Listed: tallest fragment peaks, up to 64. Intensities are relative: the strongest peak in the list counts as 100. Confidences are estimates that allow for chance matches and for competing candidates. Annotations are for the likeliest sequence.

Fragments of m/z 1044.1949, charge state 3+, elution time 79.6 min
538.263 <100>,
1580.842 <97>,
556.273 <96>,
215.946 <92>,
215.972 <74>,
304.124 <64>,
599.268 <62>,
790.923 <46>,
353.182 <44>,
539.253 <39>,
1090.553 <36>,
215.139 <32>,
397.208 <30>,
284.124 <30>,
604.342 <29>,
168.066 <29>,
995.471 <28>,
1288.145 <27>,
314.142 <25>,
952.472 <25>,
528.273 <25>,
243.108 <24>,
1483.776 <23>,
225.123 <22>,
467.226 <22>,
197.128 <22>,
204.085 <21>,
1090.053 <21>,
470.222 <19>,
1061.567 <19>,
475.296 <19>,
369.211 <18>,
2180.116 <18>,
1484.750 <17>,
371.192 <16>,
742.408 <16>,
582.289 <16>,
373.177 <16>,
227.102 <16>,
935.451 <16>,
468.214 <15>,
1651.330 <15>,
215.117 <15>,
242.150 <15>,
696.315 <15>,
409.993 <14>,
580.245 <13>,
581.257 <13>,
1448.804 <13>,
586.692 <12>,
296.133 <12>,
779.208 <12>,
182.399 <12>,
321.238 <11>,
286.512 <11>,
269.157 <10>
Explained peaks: 475.296 is y4, 604.342 is y5, 1061.567 is y9, 1483.776 is y13, 742.408 is y13^2+, 1580.842 is y14, 790.923 is y14^2+, 1090.053 is y20^2+, 1288.145 is y24^2+, 371.192 is b3, 556.273 is b5, 952.472 is b9, 225.123 is b2-H2O, 353.182 is b3-H2O, 467.226 is b4-H2O, 468.214 is b4-NH3, 538.263 is b5-H2O, 539.253 is b5-NH3, 935.451 is b9-NH3, 215.139 is a2, 227.102 is int PE, 242.150 is int LQ, 243.108 is int QN, 284.124 is int APD, 397.208 is int PDAI, 470.222 is int PESGV, 599.268 is int PESGVE, 1090.553 is y20^2+ iso1
ID: ELQNAPDAIPESGVEPPPLDTAWVEATRK
Match confidence: probable, 90%
Next best: n/a
Calculated monoisotopic mass: 3129.5619 Da | Mass error: +0.3 ppm | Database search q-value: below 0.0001 | Source protein: COP9 signalosome complex subunit 1 (GPS1, A0AAA9S1F3) | Location: 327-355 | Observed mass: 3129.563 Da | Residues the ladder does not order: E1-Q3, N4-A5, P6-I9, P10-E15, P17-D20, T21-V24, A26-K29

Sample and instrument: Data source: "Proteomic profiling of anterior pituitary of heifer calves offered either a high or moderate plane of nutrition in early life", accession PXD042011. This sample is of Bos taurus origin. The sample: material: anterior pituitary; time: 21 weeks of age. The protease here was trypsin. Setup: Q Exactive HF, HCD.